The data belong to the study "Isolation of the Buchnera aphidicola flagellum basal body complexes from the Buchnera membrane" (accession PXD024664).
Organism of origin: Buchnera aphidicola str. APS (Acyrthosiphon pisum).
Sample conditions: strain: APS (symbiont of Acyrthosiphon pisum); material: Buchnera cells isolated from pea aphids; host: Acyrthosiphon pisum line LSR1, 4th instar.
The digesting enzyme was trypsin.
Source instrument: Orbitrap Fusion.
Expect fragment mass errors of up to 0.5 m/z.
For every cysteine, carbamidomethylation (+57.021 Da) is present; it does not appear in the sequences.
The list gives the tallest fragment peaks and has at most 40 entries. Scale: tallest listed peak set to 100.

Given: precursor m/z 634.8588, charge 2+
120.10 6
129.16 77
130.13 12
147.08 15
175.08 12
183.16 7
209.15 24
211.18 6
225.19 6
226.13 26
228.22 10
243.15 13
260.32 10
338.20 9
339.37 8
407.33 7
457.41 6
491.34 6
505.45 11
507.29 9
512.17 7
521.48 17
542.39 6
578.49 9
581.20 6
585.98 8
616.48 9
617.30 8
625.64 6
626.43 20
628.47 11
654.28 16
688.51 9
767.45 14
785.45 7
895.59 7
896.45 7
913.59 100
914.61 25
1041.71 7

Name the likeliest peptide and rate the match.
LNKPQSGHFLK
Match probability: 99%

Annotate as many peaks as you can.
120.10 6 immonium F
129.16 77 y1-H2O
130.13 12 unassigned
147.08 15 y1
175.08 12 unassigned
183.16 7 unassigned
209.15 24 unassigned
211.18 6 b2-NH3
225.19 6 unassigned
226.13 26 unassigned
228.22 10 b2
243.15 13 unassigned
260.32 10 y2
338.20 9 b3-H2O
339.37 8 unassigned
407.33 7 y3
457.41 6 y8^2
491.34 6 unassigned
505.45 11 b9^2
507.29 9 unassigned
512.17 7 unassigned
521.48 17 y9^2
542.39 6 unassigned
578.49 9 y10^2
581.20 6 unassigned
585.98 8 unassigned
616.48 9 unassigned
617.30 8 unassigned
625.64 6 unassigned
626.43 20 unassigned
628.47 11 unassigned
654.28 16 unassigned
688.51 9 y6
767.45 14 unassigned
785.45 7 unassigned
895.59 7 y8-H2O
896.45 7 unassigned
913.59 100 y8
914.61 25 y8 M+1
1041.71 7 y9

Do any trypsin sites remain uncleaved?
No.

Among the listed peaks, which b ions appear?
b2 and b9.